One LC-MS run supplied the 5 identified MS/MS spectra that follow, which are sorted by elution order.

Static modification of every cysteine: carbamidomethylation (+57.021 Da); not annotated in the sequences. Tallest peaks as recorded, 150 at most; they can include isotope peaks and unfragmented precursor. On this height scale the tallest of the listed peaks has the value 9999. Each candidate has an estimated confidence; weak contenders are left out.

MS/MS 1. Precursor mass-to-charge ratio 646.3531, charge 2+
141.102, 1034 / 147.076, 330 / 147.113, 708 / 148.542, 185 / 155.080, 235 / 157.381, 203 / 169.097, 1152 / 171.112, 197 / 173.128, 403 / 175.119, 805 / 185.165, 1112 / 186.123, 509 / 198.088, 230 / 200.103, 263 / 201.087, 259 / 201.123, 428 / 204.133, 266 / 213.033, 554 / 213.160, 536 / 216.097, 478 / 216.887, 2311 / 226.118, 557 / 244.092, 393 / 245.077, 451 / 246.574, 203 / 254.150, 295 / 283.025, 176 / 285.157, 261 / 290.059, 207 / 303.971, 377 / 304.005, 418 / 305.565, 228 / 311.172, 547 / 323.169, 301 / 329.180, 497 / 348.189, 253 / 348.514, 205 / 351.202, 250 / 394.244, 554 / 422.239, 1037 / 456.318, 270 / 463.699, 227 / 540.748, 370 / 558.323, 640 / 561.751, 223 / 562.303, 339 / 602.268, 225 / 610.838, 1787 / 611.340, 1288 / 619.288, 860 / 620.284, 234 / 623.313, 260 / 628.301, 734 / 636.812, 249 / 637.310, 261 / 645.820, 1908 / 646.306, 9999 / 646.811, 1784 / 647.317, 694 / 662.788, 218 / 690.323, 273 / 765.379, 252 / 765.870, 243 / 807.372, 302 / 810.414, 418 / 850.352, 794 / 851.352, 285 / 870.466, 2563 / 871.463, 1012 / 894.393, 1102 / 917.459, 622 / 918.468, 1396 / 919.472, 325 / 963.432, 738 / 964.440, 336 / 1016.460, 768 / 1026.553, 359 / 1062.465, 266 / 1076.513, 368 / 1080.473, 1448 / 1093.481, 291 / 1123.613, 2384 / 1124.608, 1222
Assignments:
y1 +K: 147.113
y2 +G: 204.133
y4 +GS: 348.189
y6 +PI: 558.323
y9 +PSQ: 870.466
y11 +GV: 1026.553
y12 +P: 1123.613
y12 2+: 562.303
y13 2+ +P: 610.838
b2 +AP: 169.097
b4 +PG: 323.169
b5 +V: 422.239
y2-H2O: 186.123
a2: 141.102
a5: 394.244
int(PGV): 254.150
int(PPGV): 351.202
y13 2+ isotope: 611.340
y9 isotope: 871.463
y12 isotope: 1124.608
Likeliest peptide: APPGVPSQPIGSGK 99%

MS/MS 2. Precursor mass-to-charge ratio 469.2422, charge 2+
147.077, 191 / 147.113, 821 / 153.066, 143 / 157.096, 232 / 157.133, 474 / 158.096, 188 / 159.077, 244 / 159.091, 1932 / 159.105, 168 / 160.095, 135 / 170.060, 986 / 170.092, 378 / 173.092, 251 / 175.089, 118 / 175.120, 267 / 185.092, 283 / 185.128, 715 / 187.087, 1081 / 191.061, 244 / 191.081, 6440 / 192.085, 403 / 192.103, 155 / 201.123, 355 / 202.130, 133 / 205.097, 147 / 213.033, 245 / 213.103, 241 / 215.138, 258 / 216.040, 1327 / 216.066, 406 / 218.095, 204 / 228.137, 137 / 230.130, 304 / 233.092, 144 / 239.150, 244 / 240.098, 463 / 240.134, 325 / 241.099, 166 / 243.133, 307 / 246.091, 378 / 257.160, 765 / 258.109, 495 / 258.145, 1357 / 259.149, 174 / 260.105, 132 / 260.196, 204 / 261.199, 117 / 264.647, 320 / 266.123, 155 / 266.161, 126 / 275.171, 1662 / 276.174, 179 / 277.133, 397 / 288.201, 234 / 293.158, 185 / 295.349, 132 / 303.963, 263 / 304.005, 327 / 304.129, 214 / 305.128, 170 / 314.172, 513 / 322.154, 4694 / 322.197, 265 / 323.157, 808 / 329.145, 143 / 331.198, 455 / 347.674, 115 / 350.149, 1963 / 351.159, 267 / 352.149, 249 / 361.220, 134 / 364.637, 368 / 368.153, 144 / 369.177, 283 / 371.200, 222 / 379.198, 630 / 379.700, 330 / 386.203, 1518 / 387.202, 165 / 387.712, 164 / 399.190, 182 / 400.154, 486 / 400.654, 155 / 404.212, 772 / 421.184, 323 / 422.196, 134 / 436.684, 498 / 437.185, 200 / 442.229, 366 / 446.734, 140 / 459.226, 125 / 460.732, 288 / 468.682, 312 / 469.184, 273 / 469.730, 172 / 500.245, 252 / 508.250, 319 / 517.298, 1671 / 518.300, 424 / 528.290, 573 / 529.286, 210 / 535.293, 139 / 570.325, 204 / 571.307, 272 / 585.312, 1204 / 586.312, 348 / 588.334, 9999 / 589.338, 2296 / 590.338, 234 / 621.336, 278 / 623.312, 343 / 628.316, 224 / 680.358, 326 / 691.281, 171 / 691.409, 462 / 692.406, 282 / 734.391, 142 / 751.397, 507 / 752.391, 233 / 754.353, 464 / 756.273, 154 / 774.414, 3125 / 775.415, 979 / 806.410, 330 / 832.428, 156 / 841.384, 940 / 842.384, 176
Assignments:
y1 +K: 147.113
y2 +Q: 275.171
y3 +E: 404.212
y4 +L: 517.298
y5 +A: 588.334
y6 +W: 774.414
y6 2+: 387.712
b2 +YW: 350.149
b3 +A: 421.184
y2-H2O: 257.160
y2-NH3: 258.145
y3-H2O: 386.203
y5-H2O: 570.325
y5-NH3: 571.307
y6-NH3 2+: 379.198
a2: 322.154
prec-NH3 2+: 460.732
int(AL-CO): 157.133
int(AL): 185.128
int(LE-CO): 215.138
int(EQ-H2O): 240.098
int(LE): 243.133
int(EQ): 258.109
int(ALE): 314.172
int(ALEQ): 442.229
imm. W: 159.091
imm. W isotope: 160.095
int(EQ-H2O) isotope: 241.099
y2-NH3 isotope: 259.149
y2 isotope: 276.174
a2 isotope: 323.157
y6-NH3 2+ isotope: 379.700
y4 isotope: 518.300
y5 isotope: 589.338
y5 2nd isotope: 590.338
y6 isotope: 775.415
Likeliest peptide: YWALEQK 99%

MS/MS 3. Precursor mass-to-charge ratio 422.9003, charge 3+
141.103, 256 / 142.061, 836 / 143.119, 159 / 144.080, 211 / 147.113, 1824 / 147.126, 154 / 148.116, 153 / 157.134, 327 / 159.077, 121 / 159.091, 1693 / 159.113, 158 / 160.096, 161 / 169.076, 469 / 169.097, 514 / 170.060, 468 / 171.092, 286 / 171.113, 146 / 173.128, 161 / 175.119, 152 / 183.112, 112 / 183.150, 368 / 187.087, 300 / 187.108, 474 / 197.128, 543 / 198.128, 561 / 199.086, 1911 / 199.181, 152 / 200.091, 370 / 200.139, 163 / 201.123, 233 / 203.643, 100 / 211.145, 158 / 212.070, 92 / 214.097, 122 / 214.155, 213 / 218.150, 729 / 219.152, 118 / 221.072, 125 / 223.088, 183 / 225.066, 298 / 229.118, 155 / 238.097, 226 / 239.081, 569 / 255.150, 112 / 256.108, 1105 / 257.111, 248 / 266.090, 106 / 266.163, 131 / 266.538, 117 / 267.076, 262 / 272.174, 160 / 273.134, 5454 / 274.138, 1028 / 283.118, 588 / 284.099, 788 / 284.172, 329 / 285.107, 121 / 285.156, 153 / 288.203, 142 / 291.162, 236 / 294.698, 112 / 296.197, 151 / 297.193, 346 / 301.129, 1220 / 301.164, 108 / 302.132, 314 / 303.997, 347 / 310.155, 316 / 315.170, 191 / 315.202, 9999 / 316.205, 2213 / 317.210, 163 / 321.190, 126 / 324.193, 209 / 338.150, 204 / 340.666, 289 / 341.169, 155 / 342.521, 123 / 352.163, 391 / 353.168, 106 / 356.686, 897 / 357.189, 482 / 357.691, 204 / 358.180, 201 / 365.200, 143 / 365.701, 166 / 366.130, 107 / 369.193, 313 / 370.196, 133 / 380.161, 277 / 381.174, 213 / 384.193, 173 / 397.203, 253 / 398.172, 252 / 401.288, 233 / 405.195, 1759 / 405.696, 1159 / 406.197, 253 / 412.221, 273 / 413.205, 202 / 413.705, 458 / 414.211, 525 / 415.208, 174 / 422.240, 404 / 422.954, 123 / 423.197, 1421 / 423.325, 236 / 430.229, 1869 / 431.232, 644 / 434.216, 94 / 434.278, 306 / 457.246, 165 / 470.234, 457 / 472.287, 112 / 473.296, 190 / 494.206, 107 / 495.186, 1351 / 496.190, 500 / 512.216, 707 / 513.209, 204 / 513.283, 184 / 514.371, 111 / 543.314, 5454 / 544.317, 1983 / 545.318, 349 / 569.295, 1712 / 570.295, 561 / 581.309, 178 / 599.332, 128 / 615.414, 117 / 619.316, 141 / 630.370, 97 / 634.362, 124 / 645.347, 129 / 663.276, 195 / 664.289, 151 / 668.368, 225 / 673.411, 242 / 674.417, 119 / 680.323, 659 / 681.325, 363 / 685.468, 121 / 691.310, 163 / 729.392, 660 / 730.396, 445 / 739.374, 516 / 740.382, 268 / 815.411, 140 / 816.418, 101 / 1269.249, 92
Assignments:
y1 +K: 147.113
y2 +H: 284.172
y4 +GE: 470.234
y5 +V: 569.295
y5 2+: 285.156
y6 +V: 668.368
y7 +M[Oxidation]: 815.411
y9 2+ +PI: 513.283
y9 3+: 342.521
b5: 599.332
y2-H2O: 266.163
b3-H2O: 321.190
b4-H2O: 434.278
b5-H2O: 581.309
a2: 214.155
y1 isotope: 148.116
y5 isotope: 570.295
y7 isotope: 816.418
Likeliest peptide: QLPIM[Oxidation]VVGEHK 90%
Likely co-fragmented peptide: NWLDPAK, charge 2, m/z 422.22; its peaks: y2 218.150, b2 301.129, y3 315.202, b3 414.211, y4 430.229, y5 543.314, y6 729.392

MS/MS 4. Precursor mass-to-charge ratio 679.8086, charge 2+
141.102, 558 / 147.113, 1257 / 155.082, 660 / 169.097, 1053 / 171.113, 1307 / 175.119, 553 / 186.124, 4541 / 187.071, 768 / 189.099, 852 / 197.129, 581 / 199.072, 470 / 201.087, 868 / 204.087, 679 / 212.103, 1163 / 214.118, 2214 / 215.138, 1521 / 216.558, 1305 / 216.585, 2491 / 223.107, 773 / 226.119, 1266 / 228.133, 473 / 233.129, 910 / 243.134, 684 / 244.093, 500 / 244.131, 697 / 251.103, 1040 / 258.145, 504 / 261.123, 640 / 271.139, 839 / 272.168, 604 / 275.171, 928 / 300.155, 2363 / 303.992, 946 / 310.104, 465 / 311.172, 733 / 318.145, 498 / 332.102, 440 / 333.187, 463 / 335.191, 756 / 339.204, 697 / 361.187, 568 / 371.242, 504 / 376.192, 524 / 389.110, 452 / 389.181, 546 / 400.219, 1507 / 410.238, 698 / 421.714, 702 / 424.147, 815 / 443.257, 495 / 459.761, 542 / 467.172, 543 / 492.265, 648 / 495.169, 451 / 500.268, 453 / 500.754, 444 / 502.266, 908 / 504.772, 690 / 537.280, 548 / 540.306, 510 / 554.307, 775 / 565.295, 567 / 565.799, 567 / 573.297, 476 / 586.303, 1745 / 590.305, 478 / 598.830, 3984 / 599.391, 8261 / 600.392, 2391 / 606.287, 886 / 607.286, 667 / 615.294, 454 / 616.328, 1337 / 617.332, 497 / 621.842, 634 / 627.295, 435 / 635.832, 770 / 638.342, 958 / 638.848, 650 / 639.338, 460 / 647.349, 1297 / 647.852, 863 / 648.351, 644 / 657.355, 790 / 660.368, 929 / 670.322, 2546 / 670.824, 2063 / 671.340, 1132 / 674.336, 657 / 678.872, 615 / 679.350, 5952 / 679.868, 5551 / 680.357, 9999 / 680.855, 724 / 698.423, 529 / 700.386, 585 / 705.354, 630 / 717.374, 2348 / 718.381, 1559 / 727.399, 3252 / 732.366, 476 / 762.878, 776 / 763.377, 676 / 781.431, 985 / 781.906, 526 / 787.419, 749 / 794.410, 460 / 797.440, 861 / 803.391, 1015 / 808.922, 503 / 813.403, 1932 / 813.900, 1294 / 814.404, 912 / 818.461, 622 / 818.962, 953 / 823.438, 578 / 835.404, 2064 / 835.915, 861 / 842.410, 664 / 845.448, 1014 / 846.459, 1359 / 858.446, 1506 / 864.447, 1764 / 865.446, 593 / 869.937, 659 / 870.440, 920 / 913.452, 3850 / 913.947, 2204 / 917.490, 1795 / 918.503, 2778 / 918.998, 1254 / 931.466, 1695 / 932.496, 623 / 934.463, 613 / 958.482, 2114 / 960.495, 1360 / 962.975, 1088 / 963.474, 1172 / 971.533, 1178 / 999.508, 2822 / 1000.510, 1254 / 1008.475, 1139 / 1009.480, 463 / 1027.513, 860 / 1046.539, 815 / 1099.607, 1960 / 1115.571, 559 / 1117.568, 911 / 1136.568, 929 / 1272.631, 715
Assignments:
y1 +K: 147.113
y3 +TS: 335.191
y6 +PDI: 660.368
y7 +G: 717.374
y8 +F: 864.447
y9 +Y: 1027.513
b4: 332.102
b5 +Y: 495.169
a5: 467.172
y7 isotope: 718.381
y8 isotope: 865.446
Likeliest peptide: GGGCYFGPDITSK 90%
Likely co-fragmented peptide: LGELTM[Oxidation]QLHPVADSSPAGAK, charge 3, m/z 680.01; its peaks: b2 171.113, y3 275.171, b3 300.155, y9 803.391, y11 999.508, y12 1136.568

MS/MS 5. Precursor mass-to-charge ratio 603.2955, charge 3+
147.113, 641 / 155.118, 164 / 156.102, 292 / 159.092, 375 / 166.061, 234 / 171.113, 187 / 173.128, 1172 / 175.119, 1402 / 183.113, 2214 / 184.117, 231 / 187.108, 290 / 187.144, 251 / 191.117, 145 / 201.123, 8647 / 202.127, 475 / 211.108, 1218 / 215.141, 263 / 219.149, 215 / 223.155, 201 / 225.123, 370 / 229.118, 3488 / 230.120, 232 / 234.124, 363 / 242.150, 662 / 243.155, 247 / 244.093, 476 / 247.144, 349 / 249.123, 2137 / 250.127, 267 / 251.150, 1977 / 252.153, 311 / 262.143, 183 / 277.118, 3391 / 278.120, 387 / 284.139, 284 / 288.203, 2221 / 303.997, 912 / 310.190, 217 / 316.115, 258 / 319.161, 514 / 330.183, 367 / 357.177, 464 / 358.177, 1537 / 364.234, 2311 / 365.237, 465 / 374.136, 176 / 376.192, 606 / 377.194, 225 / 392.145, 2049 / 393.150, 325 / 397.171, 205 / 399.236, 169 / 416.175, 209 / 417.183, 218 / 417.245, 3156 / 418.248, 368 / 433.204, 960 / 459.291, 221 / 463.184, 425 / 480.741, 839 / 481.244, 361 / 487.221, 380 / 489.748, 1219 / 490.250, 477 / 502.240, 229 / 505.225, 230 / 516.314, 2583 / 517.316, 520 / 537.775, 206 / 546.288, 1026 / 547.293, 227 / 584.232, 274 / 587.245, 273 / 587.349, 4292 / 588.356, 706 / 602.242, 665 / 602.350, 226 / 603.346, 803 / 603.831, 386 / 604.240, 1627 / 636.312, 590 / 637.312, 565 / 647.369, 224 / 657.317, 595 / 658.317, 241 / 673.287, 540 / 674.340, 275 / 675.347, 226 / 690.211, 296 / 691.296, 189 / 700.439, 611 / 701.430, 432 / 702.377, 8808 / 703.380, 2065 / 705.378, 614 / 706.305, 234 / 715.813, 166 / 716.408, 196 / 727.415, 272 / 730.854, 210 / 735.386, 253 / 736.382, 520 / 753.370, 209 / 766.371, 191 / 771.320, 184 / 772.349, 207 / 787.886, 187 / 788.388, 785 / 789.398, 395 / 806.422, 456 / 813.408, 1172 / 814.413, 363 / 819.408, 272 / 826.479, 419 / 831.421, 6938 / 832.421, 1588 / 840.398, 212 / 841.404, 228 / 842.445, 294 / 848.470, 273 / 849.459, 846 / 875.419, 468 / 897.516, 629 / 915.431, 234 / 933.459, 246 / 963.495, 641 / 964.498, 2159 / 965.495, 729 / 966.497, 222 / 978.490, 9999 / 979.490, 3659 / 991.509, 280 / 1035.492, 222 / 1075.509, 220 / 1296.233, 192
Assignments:
y1 +K: 147.113
y2 +D: 262.143
y3 +G: 319.161
y4 +N: 433.204
y5 +L: 546.288
y6 +Q: 674.340
y7 +N: 788.388
y8 +S: 875.419
b2 +LH: 251.150
b3 +I: 364.234
b5 +PW: 647.369
b7 +GD: 819.408
b8 +N: 933.459
y4-NH3: 416.175
y6-NH3: 657.317
b9-NH3 2+: 502.240
a2: 223.155
imm. W: 159.092
b2 isotope: 252.153
b3 isotope: 365.237
y5 isotope: 547.293
y6-NH3 isotope: 658.317
y6 isotope: 675.347
y7 isotope: 789.398
Likeliest peptide: LHIPWGDNSNQLNGDK 90%
Likely co-fragmented peptide: EVFEDAVEIR, charge 2, m/z 603.80; its peaks: y1 175.119, b2 229.118, y2 288.203, y3 417.245, b4 505.225, y4 516.314, y5 587.349, b6 691.296, y6 702.377, y7 831.421, y8 978.490

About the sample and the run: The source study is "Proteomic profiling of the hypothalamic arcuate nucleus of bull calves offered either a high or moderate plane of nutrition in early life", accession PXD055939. The sample analysed here came from Bos taurus. The sample: material: hypothalamic arcuate nucleus. Protein cleavage by trypsin. The measurements used Q Exactive HF as the mass spectrometer and HCD for fragmentation.